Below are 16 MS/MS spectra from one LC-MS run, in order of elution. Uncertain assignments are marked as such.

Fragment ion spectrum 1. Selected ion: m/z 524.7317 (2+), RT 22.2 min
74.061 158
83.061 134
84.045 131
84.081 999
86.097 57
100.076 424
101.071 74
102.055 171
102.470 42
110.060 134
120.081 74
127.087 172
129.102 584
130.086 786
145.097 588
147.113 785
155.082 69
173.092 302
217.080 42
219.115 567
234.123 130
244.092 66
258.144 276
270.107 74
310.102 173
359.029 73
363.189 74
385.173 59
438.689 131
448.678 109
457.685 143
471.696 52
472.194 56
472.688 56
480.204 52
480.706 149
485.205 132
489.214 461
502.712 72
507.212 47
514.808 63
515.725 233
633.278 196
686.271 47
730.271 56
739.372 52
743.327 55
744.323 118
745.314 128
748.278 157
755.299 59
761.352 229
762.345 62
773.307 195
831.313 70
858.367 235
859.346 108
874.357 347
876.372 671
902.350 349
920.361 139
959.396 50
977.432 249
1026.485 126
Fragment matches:
- y1 +K, 147.113
- y3 +SE, 363.189
- y6 +QTF, 739.372
- y7 +D[+21.9819], 876.372
- y7 2+, 438.689
- y8 +T, 977.432
- y8 2+, 489.214
- b2 +AT, 173.092
- b3 +D[+21.9819], 310.102
- b6 +QTF, 686.271
- b7 +S, 773.307
- b8 +E, 902.350
- y1-H2O, 129.102
- y1-NH3, 130.086
- y2-H2O, 258.144
- y7-H2O, 858.367
- y7-NH3, 859.346
- y8-H2O 2+, 480.204
- y8-NH3 2+, 480.706
- b2-H2O, 155.082
- b7-H2O, 755.299
- a2, 145.097
- a7, 745.314
- a8, 874.357
- precursor-H2O 2+, 515.725
- SE internal, 217.080
- imm T, 74.061
- imm E-H2O, 84.045
- imm K-NH3, 84.081
- imm Q, 101.071
- imm E, 102.055
- imm F, 120.081
Candidate sequences: {"ATDQTFSEK with a sodium ion in place of a proton (+21.982 Da); the site is not settled": "90%"}

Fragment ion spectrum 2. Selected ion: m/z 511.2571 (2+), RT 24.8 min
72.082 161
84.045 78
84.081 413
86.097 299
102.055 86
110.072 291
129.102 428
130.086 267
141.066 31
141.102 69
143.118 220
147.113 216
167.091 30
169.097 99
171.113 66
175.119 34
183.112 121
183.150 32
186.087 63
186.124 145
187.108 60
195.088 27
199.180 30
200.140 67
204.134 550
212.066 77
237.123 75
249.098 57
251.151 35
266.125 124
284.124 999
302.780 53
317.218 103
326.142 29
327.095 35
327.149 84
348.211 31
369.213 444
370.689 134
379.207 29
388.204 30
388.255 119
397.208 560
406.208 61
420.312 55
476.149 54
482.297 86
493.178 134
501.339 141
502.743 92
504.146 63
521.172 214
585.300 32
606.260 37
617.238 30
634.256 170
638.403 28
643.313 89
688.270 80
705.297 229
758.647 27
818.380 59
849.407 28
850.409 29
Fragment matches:
- y1 +K, 147.113
- y2 +G, 204.134
- y3 +L, 317.218
- y4 +A, 388.255
- y5 +L, 501.339
- y6 +H, 638.403
- y7 2+ +G, 348.211
- b2 +D[-18.0106]N, 212.066
- b3 +D, 327.095
- b5 +GH, 521.172
- b6 +L, 634.256
- b7 +A, 705.297
- b8 +L, 818.380
- y1-H2O, 129.102
- y1-NH3, 130.086
- y2-H2O, 186.124
- y2-NH3, 187.108
- y8-NH3 2+, 397.208
- b5-NH3, 504.146
- b6-NH3, 617.238
- b7-NH3, 688.270
- a5, 493.178
- a6, 606.260
- precursor-NH3 2+, 502.743
- LG-CO internal, 143.118
- GH-CO internal, 167.091
- LG internal, 171.113
- GH internal, 195.088
- HL internal, 251.151
- GHLA internal, 379.207
- imm K-NH3, 84.081
- imm L/I, 86.097
- imm H, 110.072
Candidate sequences: {"D[-18.0106]NDGHLALGK": "80%", "DND[-18.0106]GHLALGK": "10%"}
The fragments leave the site open.

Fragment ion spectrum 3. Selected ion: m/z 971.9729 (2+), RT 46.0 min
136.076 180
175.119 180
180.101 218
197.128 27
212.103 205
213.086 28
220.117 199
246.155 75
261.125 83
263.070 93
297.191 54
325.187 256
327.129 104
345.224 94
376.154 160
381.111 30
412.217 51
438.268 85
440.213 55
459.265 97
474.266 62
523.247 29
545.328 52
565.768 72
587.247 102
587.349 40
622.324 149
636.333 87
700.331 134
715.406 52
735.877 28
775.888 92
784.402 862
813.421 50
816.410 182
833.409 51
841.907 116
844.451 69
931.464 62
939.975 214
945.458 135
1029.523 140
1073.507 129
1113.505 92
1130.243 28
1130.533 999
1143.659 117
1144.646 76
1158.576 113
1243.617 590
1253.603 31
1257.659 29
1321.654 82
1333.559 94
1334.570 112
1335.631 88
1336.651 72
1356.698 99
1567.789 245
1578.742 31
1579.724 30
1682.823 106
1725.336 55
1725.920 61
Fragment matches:
- y1 +R, 175.119
- y2 +A, 246.155
- y3 +V, 345.224
- y4 +N, 459.265
- y5 +Y, 622.324
- y6 +H[+57.0215], 816.410
- y7 +E, 945.458
- y8 +Q, 1073.507
- y9 +G, 1130.533
- y9 2+, 565.768
- y10 +I, 1243.617
- y11 +I, 1356.698
- y12 2+ +N, 735.877
- y13 +P, 1567.789
- y13 2+, 784.402
- y14 +D, 1682.823
- y14 2+, 841.907
- b2 +IM[+15.9949], 261.125
- b3 +D, 376.154
- b5 +PN, 587.247
- b6 +I, 700.331
- b7 +I, 813.421
- y9-NH3, 1113.505
- y13-NH3 2+, 775.888
- y14-NH3 2+, 833.409
- b2-CH4SO, 197.128
- b5-CH4SO, 523.247
- b6-CH4SO, 636.333
- precursor-CH4SO 2+, 939.975
- PN internal, 212.103
- DP internal, 213.086
- M[+15.9949]D internal, 263.070
- PNI internal, 325.187
- DPN internal, 327.129
- PNII internal, 438.268
- DPNI internal, 440.213
- imm Y, 136.076
Candidate sequences: {"IM[+15.9949]DPNIIGQEH[+57.0215]YNVAR": "75%", "something unlisted": "25%"}

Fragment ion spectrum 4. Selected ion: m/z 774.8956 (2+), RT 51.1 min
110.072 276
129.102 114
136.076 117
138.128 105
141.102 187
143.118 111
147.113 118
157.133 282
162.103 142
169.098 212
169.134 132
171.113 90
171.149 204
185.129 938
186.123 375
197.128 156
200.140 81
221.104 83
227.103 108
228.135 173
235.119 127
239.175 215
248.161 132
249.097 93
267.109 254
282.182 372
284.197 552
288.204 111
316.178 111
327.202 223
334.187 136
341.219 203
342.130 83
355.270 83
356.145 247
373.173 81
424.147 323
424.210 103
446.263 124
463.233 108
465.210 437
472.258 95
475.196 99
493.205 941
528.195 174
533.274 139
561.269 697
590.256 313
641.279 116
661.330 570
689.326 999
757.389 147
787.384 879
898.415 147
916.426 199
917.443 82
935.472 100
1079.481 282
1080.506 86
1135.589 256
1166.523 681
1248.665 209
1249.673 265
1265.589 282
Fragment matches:
- y1 +K, 147.113
- y3 +E[+57.0215]I, 446.263
- y6 +PED, 787.384
- y7 +E, 916.426
- y8 +Y, 1079.481
- y9 +S, 1166.523
- y10 +V, 1265.589
- b2 +IA, 185.129
- b3 +V, 284.197
- y1-H2O, 129.102
- y7-H2O, 898.415
- a2, 157.133
- PED internal, 342.130
- EPE internal, 356.145
- PEDE[+57.0215] internal, 528.195
- PEDE[+57.0215]I internal, 641.279
- imm Y, 136.076
Candidate sequences: {"IAVVSYEPEDE[+57.0215]IK": "70%", "something unlisted": "30%"}

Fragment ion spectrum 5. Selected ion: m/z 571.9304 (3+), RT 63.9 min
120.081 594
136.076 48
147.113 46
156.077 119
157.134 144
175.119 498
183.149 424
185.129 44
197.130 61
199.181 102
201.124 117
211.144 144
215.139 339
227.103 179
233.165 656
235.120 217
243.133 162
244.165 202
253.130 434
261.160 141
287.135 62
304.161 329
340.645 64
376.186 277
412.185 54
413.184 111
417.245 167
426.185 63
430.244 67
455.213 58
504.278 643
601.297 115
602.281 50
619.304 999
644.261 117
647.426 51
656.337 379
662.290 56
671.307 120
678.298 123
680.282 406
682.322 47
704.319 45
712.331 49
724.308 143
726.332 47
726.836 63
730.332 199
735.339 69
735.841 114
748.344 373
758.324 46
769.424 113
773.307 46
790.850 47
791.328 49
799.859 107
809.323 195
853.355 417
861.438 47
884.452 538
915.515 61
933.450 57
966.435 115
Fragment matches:
- y1 +R, 175.119
- y2 +E, 304.161
- y3 +L, 417.245
- y4 +S, 504.278
- y5 +D, 619.304
- y6 +E, 748.344
- y7 +L, 861.438
- b2 +LE, 243.133
- b6, 724.308
- b7 +E, 853.355
- b8 +L, 966.435
- y2-NH3, 287.135
- y5-H2O, 601.297
- y5-NH3, 602.281
- y6-H2O, 730.332
- b4-NH3, 455.213
- a2, 215.139
Candidate sequences: {"LEQTLDELEDSLER and an aluminium ion in place of three protons (+23.958 Da), position not fixed by the fragments": "90%"}

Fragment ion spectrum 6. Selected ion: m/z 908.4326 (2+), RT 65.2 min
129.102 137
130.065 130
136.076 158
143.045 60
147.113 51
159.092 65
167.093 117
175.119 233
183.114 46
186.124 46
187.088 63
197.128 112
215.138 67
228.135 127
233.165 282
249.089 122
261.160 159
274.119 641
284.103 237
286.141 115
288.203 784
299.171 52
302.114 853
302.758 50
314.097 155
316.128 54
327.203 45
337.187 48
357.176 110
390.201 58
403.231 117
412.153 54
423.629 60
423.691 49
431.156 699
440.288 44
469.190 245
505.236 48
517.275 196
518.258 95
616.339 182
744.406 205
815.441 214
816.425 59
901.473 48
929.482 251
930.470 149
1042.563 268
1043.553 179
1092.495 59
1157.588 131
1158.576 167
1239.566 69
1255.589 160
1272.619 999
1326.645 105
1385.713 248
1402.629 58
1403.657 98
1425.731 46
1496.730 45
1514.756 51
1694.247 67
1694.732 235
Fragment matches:
- y1 +R, 175.119
- y2 +L, 288.203
- y3 +D, 403.231
- y4 +N, 517.275
- y5 +V, 616.339
- y6 +Q, 744.406
- y7 +A, 815.441
- y8 +N, 929.482
- y9 +L, 1042.563
- y10 +D, 1157.588
- y11 +N[+0.9840], 1272.619
- y12 +I, 1385.713
- y13 +E, 1514.756
- b2 +DW, 302.114
- b3 +E, 431.156
- y11-NH3, 1255.589
- y13-H2O, 1496.730
- b2-H2O, 284.103
- a2, 274.119
- LN internal, 228.135
- LNA internal, 299.171
- WE internal, 316.128
- imm W, 159.092
Candidate sequences: {"DWEIN[+0.9840]DLNAQVNDLR": "50%", "DWEINDLN[+0.9840]AQVNDLR": "45%"}
The fragments leave the site open.

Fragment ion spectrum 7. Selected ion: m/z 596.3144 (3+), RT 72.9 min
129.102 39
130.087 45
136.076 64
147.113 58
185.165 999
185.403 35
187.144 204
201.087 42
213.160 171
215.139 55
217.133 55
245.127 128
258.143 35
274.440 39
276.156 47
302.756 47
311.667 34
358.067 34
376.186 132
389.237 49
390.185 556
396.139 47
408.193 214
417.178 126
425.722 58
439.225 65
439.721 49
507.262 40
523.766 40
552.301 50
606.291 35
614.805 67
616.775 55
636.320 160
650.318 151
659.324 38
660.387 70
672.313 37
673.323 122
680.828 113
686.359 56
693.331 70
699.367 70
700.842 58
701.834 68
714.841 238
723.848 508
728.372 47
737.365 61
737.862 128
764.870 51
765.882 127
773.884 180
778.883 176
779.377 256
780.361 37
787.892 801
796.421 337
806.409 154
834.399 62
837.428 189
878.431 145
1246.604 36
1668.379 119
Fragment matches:
- y1 +K, 147.113
- y2 +E, 276.156
- y3 +L, 389.237
- y4 +Y, 552.301
- y5 +F, 699.367
- y6 +P, 796.421
- y10, 1246.604
- y11 2+ +N, 680.828
- y12 2+ +L, 737.365
- y13 2+ +T, 787.892
- y14 2+ +V, 837.428
- b2 +LV, 213.160
- b8, 878.431
- y1-H2O, 129.102
- y1-NH3, 130.087
- y2-H2O, 258.143
- y10-H2O 2+, 614.805
- y11-NH3 2+, 672.313
- y12-H2O 2+, 728.372
- y13-H2O 2+, 778.883
- y13-NH3 2+, 779.377
- a2, 185.165
- TL-CO internal, 187.144
- TL internal, 215.139
- PF-CO internal, 217.133
- PF internal, 245.127
- PFY internal, 408.193
- PFYLE internal, 650.318
- imm Y, 136.076
Candidate sequences: {"LVTLNAEVIPFYLEK plus a calcium ion in place of two protons (+37.947 Da), site not determined": "90%"}

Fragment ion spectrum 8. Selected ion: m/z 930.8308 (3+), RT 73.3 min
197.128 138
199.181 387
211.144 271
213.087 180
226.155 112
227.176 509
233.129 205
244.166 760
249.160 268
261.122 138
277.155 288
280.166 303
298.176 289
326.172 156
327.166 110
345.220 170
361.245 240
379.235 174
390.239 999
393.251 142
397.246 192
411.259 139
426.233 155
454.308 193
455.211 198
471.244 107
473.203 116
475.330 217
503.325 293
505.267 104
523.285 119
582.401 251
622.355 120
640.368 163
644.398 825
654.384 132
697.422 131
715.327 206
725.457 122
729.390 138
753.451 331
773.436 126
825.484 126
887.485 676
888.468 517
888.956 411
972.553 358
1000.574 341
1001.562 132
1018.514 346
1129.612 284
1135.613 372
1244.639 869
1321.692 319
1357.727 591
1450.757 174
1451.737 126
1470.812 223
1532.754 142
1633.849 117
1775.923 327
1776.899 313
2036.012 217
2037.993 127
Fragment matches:
- y2 +PK, 244.166
- y4 +PI, 454.308
- y5 +K, 582.401
- y6 +D, 697.422
- y7 +Q, 825.484
- y8 +F, 972.553
- y9 +Y, 1135.613
- y10 +W, 1321.692
- y11 +E, 1450.757
- y14 +PDL, 1775.923
- y14 2+, 888.468
- y16 +PY, 2036.012
- y16 2+, 1018.514
- b2 +IP, 211.144
- b4 +VT, 411.259
- b7 +VSG, 654.384
- b8 +V, 753.451
- y2-H2O, 226.155
- b4-H2O, 393.251
- a8, 725.457
- PVT-H2O internal, 280.166
- PVT internal, 298.176
- PDL internal, 326.172
- PVTV internal, 397.246
- PDLE internal, 455.211
- PYPD internal, 473.203
- PYPDLE internal, 715.327
Candidate sequences: {"IPVTVSGVPYPDLEWYFQDKPIPK picked at isotope +2": "99%"}

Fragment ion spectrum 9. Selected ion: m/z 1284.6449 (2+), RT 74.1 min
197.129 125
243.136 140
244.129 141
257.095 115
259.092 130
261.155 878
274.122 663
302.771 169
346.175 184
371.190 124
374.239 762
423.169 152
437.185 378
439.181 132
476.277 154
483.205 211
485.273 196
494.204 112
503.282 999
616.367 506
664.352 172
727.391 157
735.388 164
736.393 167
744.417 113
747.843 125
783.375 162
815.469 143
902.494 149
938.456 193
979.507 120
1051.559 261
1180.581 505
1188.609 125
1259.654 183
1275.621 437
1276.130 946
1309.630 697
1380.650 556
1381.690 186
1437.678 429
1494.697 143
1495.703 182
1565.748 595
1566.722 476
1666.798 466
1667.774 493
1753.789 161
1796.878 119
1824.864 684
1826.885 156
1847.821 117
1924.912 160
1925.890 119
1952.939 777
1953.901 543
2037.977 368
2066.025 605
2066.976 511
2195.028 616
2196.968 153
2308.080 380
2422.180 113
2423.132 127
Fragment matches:
- y2 +NK, 261.155
- y3 +L, 374.239
- y4 +E, 503.282
- y5 +I, 616.367
- y6 +Q, 744.417
- y7 +A, 815.469
- y8 +S, 902.494
- y12, 1188.609
- y13 +A, 1259.654
- b2 +EL, 243.136
- b8, 938.456
- b9 +L, 1051.559
- b10 +E, 1180.581
- b11 +E, 1309.630
- b12 +A, 1380.650
- b13 +G, 1437.678
- b14 +G, 1494.697
- b14 2+, 747.843
- b15 +A, 1565.748
- b15 2+, 783.375
- b16 +T, 1666.798
- b17 +S, 1753.789
- b18 +A, 1824.864
- b19 +Q, 1952.939
- b20 +I, 2066.025
- b21 +E, 2195.028
- b23 +LN, 2422.180
- y2-NH3, 244.129
- y4-H2O, 485.273
- y6-NH3, 727.391
- b4-H2O, 483.205
- a19, 1924.912
- precursor-H2O 2+, 1275.621
- precursor-NH3 2+, 1276.130
- EE internal, 259.092
- QIE internal, 371.190
- b14 isotope, 1495.703
Candidate sequences: {"ELEELGE[-18.0106]RLEEAGGATSAQIELNK": "25%", "ELE[-18.0106]ELGERLEEAGGATSAQIELNK": "20%", "ELEE[-18.0106]LGERLEEAGGATSAQIELNK": "20%", "ELEELGERLE[-18.0106]EAGGATSAQIELNK": "15%", "something unlisted": "20%"}
The fragments leave the site open.

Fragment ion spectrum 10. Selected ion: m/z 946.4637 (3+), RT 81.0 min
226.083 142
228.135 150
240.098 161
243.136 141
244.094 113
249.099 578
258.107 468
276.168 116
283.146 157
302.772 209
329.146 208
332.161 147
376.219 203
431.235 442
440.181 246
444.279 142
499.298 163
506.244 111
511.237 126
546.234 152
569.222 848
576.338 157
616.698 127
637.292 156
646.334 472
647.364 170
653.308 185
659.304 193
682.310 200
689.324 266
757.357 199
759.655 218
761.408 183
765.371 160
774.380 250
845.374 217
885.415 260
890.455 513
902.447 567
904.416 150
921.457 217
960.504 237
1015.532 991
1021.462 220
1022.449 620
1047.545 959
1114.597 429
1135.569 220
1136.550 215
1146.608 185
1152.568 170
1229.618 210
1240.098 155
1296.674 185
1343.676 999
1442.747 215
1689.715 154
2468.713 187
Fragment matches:
- y3 +FHK, 431.235
- y6 +SGA, 646.334
- y7 +Q, 774.380
- y8 +Q, 902.447
- y9 +L, 1015.532
- y10 +V, 1114.597
- y11 +D, 1229.618
- y12 +N, 1343.676
- y13 +V, 1442.747
- b10, 1152.568
- y7-NH3, 757.357
- y8-NH3, 885.415
- b2-NH3, 249.099
- b9-H2O, 1021.462
- b9-NH3, 1022.449
- b9-H2O 2+, 511.237
- b13-H2O 2+, 689.324
- EI internal, 243.136
- GN[+0.9840]A internal, 244.094
- VND internal, 329.146
Candidate sequences: {"QHLDSLTDEIGN[+0.9840]AVNDVLQQSGAFHK": "50%", "QHLDSLTDEIGNAVNDVLQQSGAFHK picked at isotope +1": "35%", "something unlisted": "15%"}
The 1 Da shift has two readings: isotope or deamidation.

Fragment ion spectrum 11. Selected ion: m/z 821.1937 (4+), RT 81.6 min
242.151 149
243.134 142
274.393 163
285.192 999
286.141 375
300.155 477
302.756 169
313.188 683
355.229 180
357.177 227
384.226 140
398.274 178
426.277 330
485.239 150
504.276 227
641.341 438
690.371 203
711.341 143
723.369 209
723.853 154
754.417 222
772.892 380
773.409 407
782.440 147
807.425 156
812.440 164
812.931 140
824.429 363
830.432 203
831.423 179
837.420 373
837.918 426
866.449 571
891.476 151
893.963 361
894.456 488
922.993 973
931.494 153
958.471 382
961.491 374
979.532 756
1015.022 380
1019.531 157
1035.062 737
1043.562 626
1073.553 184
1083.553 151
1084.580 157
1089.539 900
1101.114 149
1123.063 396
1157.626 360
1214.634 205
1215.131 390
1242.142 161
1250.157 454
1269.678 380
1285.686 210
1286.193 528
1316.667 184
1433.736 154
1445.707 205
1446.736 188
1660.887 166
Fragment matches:
- y5, 504.276
- y6 +H, 641.341
- y7 +L, 754.417
- y8 +H, 891.476
- y9 +Q, 1019.531
- y11 +HL, 1269.678
- y13 2+ +LY, 773.409
- y15 2+ +AD, 866.449
- y16 2+ +L, 922.993
- y17 2+ +L, 979.532
- y18 2+ +Q, 1043.562
- y21 2+ +DNI, 1214.634
- y22 2+ +A, 1250.157
- y23 2+ +A, 1285.686
- b4, 313.188
- b5 +L, 426.277
- b9, 782.440
- y18-NH3 2+, 1035.062
- a4, 285.192
- a5, 398.274
- AGI internal, 242.151
- ADV internal, 286.141
- LAD internal, 300.155
- ADVA internal, 357.177
- y21 2+ isotope, 1215.131
- y23 2+ isotope, 1286.193
Candidate sequences: {"AAGILADVAADNIQLLADLYHLQHLHGNVSK picked at isotope +1": "98%"}

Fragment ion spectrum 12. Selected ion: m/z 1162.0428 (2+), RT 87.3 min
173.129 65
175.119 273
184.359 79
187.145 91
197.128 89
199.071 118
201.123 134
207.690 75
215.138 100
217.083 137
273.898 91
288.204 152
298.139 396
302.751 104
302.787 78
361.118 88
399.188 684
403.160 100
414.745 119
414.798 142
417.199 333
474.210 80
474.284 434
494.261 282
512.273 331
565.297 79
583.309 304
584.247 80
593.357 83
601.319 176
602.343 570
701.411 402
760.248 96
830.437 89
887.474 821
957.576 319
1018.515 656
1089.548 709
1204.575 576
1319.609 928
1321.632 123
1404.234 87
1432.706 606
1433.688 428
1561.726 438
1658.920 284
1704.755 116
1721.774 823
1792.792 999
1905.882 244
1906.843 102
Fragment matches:
- y1 +R, 175.119
- y2 +L, 288.204
- y3 +W, 474.284
- y4 +Q, 602.343
- y5 +V, 701.411
- y7 +GE, 887.474
- y8 +M, 1018.515
- y9 +A, 1089.548
- y10 +D, 1204.575
- y11 +D, 1319.609
- y12 +I, 1432.706
- y13 +E, 1561.726
- y14 +C[+57.0215], 1721.774
- y15 +A, 1792.792
- y16 +L, 1905.882
- b2 +DT, 217.083
- b4 +VT, 417.199
- b6 +LA, 601.319
- y14-NH3, 1704.755
- b2-H2O, 199.071
- b3-H2O, 298.139
- b4-H2O, 399.188
- b5-H2O, 512.273
- b6-H2O, 583.309
- TV-CO internal, 173.129
- TL-CO internal, 187.145
- TL-H2O internal, 197.128
- TV internal, 201.123
- TL internal, 215.138
- AC[+57.0215]E internal, 361.118
Candidate sequences: {"DTVTLAC[+57.0215]EIDDAMGEVQWLR picked at isotope +1": "99%"}

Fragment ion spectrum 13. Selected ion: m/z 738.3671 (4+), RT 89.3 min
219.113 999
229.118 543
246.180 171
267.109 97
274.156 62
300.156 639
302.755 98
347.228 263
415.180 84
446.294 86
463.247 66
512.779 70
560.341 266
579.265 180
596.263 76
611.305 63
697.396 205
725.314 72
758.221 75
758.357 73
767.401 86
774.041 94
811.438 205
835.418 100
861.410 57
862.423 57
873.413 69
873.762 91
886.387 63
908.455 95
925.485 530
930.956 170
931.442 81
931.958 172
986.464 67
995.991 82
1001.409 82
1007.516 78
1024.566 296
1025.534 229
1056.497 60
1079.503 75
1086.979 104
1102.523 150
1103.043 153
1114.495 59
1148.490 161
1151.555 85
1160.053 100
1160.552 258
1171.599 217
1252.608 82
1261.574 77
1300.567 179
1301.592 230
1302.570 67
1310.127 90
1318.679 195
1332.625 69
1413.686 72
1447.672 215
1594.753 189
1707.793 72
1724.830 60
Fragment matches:
- y2 +VK, 246.180
- y3 +T, 347.228
- y4 +V, 446.294
- y5 +N, 560.341
- y6 +H, 697.396
- y7 +N, 811.438
- y8 +N, 925.485
- y8 2+, 463.247
- y9 +V, 1024.566
- y9 2+, 512.779
- y10 +F, 1171.599
- y11 +F, 1318.679
- y14 2+ +EFE, 862.423
- y15 2+ +H, 930.956
- y18 2+ +TLE, 1102.523
- y19 2+ +D, 1160.053
- y22 3+ +DAL, 873.413
- b2 +FA, 219.113
- y8-NH3, 908.455
- y9-NH3, 1007.516
- y16-H2O 2+, 986.464
- y19-NH3 2+, 1151.555
- ID internal, 229.118
- EH internal, 267.109
- AID internal, 300.156
- DALD internal, 415.180
- y19 2+ isotope, 1160.552
Candidate sequences: {"FAIDALDTLEHEFEFFVNNHNVTVK picked at isotope +1": "99%"}

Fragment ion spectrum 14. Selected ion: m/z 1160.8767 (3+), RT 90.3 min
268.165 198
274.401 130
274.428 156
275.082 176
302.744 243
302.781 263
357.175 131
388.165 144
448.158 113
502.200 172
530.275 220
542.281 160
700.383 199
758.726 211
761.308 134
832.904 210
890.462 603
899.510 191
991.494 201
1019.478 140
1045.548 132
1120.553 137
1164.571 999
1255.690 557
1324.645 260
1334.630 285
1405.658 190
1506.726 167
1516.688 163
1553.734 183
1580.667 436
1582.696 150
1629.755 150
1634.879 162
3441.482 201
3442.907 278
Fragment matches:
- y4, 530.275
- y6 +GI, 700.383
- y13, 1580.667
- b3 +INC[+57.0215], 388.165
- b4 +N, 502.200
- y14-CH4SO, 1629.755
Candidate sequences: {"INC[+57.0215]NIC[+57.0215]DQILEGLELIDDEC[+57.0215]DVFGIHM[+15.9949]VK picked at isotope +2": "60%", "something unlisted": "40%"}

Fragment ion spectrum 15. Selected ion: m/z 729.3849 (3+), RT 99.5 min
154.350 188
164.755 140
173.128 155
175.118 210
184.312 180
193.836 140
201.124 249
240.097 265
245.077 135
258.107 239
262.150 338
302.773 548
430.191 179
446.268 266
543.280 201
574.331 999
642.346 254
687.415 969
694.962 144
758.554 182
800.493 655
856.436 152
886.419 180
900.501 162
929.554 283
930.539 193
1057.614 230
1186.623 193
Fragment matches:
- y1 +R, 175.118
- y2 +S, 262.150
- y4 +AL, 446.268
- y5 +Q, 574.331
- y6 +I, 687.415
- y7 +L, 800.493
- y8 +E, 929.554
- y9 +Q, 1057.614
- y10 +E, 1186.623
- b4, 430.191
- b5 +L, 543.280
- b6 +V, 642.346
- b8 +DE, 886.419
- LS-CO internal, 173.128
- LS internal, 201.124
- EQ-H2O internal, 240.097
- DE internal, 245.077
- EQ internal, 258.107
Candidate sequences: {"TAEQLVDEIEQELIQALSR picked at isotope +1": "99%"}

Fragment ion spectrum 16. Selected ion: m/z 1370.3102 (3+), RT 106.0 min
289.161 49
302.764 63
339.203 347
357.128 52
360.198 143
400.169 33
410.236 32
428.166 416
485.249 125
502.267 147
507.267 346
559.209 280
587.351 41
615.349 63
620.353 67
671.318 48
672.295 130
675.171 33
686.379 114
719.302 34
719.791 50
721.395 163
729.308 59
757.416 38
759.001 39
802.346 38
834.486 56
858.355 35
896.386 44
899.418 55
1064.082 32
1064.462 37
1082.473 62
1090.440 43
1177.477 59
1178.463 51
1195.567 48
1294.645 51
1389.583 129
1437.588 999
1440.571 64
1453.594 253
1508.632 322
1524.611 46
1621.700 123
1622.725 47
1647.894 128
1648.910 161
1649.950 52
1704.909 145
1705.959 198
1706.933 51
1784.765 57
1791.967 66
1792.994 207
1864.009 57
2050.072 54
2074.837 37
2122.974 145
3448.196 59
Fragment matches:
- y3 +YFR, 485.249
- y5 +GE, 671.318
- y6 +M, 802.346
- y9 +GC[+57.0215]A, 1090.440
- y10 +S, 1177.477
- y12 +PY, 1437.588
- y12 2+, 719.302
- y13 +A, 1508.632
- y14 +L, 1621.700
- y15 +Y, 1784.765
- b9, 896.386
- b11 +SV, 1082.473
- b12 +I, 1195.567
- b13 +V, 1294.645
- b11-H2O, 1064.462
Candidate sequences: {"LTDSGAMGYSVIVSATASDAAP[+15.9949]LQYLAPYSGC[+57.0215]AMGEYFR picked at isotope +2": "90%"}

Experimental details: Organism: Drosophila melanogaster. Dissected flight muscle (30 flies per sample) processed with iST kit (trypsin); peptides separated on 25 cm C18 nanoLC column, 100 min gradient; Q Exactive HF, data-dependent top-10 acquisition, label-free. Experimental condition: material: flight muscle. The proteins were cleaved with trypsin. Instrument = Q Exactive HF; fragmentation = HCD.